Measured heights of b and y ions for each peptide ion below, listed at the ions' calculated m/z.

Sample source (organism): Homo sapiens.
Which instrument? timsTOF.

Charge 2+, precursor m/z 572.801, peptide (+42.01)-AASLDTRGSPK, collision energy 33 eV
385.208 72 b4
500.235 52 b5
544.320 34 y5
601.283 50 b6
645.368 100 y6
760.395 56 y7
814.405 51 b8
873.479 41 y8

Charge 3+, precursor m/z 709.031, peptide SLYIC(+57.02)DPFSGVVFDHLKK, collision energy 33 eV
364.187 63 b3
477.271 69 b4
640.378 16 y5
752.328 43 b6
787.446 43 y6
824.911 100 y14++
886.515 43 y7
962.985 71 y16++
1042.604 38 y9

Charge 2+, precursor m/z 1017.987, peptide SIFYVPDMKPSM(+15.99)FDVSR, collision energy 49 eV
348.192 24 b3
361.219 20 y3
511.255 35 b4
857.382 100 y7
954.435 50 y8
1425.650 22 y12
1559.727 28 b13

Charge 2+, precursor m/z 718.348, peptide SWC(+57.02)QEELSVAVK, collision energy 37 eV
274.119 92 b2
317.218 41 y3
416.287 75 y4
503.319 100 y5
562.208 21 b4
616.403 10 y6
691.250 26 b5
745.445 40 y7
820.293 66 b6
874.488 66 y8
1002.547 16 y9
1020.409 16 b8
1162.577 50 y10

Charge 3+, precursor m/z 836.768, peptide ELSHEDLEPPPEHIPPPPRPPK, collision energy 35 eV
443.269 100 y8++
568.340 42 y10++
691.425 97 y6
755.844 53 b13++
778.441 51 y14++
788.478 63 y7
812.386 49 b14++
885.531 82 y8
953.421 68 b8
1133.069 71 b20++
1133.584 75 y20++

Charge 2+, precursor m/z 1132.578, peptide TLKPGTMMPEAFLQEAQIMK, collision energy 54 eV
343.234 52 b3
391.237 91 y3
729.396 40 b7
860.437 100 b8
1178.624 48 y10
1404.719 89 y12

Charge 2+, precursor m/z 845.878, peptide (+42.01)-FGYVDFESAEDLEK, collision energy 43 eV
276.155 57 y2
389.239 85 y3
504.266 93 y4
624.266 16 b5
633.309 60 y5
704.346 59 y6
771.335 24 b6
791.378 89 y7
900.377 16 b7
920.421 100 y8
987.409 17 b8
1058.447 10 b9
1067.489 38 y9
1182.516 89 y10
1187.489 22 b10
1281.584 57 y11
1302.516 23 b11
1415.600 15 b12
1444.648 29 y12
1544.643 14 b13

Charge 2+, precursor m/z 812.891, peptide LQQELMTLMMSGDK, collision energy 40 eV
242.150 50 b2
319.161 27 y3
370.208 65 b3
406.193 50 y4
499.251 56 b4
537.234 59 y5
612.335 68 b5
668.274 55 y6
781.358 73 y7
844.423 19 b7
882.406 40 y8
1013.446 100 y9
1126.531 21 y10
1255.573 80 y11
1383.632 21 y12

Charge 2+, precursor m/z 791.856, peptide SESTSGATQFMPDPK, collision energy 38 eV
244.166 88 y2
405.162 51 b4
456.245 100 y4
549.215 19 b6
587.286 73 y5
620.252 55 b7
721.300 51 b8
734.354 79 y6
849.358 44 b9
862.413 87 y7
963.460 49 y8
996.427 72 b10
1091.519 24 y10
1178.551 16 y11
1366.631 8 y13